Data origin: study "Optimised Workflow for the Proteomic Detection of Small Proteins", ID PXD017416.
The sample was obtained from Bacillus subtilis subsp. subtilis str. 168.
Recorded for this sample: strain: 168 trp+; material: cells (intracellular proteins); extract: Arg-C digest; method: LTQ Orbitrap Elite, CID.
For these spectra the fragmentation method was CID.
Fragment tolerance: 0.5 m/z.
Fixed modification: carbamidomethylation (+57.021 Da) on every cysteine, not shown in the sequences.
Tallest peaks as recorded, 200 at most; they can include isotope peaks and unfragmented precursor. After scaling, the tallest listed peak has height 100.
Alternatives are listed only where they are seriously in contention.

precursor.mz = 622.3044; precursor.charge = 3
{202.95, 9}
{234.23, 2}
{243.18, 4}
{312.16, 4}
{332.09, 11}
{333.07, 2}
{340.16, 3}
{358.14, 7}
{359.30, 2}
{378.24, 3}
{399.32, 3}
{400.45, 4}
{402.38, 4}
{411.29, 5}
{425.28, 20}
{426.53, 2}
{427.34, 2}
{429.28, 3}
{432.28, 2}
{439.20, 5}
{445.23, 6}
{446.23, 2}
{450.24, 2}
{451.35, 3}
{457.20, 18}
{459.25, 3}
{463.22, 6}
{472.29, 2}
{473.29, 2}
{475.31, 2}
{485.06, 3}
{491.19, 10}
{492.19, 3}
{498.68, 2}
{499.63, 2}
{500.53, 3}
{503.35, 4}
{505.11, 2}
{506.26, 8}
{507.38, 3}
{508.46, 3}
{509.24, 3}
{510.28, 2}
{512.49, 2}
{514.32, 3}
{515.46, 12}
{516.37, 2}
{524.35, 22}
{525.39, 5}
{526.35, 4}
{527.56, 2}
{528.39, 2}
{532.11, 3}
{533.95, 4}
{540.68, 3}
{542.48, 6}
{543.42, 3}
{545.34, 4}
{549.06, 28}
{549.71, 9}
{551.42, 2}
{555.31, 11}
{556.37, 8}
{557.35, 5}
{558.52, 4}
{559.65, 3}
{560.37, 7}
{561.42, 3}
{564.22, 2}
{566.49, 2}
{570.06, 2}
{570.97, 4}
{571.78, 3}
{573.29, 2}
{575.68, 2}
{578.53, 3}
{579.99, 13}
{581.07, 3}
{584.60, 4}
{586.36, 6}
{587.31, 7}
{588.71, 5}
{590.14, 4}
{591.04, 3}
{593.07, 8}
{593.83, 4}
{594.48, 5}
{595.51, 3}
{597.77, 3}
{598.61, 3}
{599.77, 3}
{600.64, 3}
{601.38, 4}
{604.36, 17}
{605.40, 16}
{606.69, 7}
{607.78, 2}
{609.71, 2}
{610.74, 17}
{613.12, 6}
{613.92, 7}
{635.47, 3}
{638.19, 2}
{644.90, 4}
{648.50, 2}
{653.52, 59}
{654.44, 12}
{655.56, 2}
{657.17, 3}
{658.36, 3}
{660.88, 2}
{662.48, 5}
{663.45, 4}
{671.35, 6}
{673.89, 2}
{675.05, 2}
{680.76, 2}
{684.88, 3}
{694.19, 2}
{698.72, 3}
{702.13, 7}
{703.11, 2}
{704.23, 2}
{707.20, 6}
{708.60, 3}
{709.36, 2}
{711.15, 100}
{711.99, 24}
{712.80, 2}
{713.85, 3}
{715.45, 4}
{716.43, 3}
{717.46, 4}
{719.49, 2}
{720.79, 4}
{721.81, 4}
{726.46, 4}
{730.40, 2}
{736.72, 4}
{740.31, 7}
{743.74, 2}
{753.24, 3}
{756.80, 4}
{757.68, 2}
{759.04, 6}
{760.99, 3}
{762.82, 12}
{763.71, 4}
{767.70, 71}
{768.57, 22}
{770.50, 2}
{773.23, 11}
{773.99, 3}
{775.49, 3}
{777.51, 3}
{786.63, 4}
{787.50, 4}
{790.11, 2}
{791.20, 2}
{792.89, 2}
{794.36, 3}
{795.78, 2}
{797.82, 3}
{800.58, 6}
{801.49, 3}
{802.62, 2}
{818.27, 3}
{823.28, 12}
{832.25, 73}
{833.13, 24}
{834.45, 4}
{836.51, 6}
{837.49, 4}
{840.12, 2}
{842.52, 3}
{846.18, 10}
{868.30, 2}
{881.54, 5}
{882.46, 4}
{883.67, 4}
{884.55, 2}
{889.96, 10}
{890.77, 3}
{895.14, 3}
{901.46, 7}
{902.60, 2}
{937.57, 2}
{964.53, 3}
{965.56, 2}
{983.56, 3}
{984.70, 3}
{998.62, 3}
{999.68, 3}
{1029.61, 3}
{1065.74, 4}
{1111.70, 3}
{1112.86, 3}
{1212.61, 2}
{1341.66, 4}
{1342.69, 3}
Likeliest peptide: SDELDFEKTFEVIHR (very strong, 99%)
Mods: none
Precursor mass error: -4.8 ppm
Bond coverage: 11 of 14
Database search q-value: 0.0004
Matched peaks: y11++ (711.15), y13++ (832.25), y12++ (767.70), y5 or y10++ (653.52), y4 (524.35), y3 (425.28), y9++ (579.99), y13-H2O++ or y13-NH3++ (823.28), y8++ (515.46), y13+++ (555.31), b3 (332.09), b14++ (846.18), b2 (202.95), y7 (901.46), b4 (445.23), y4 13C (525.39), b11 (1341.66), y2 (312.16), y8 (1029.61), b11 13C (1342.69), b8 (964.53), b4 13C (446.23), b10 (1212.61), y7 13C (902.60), b8 13C (965.56)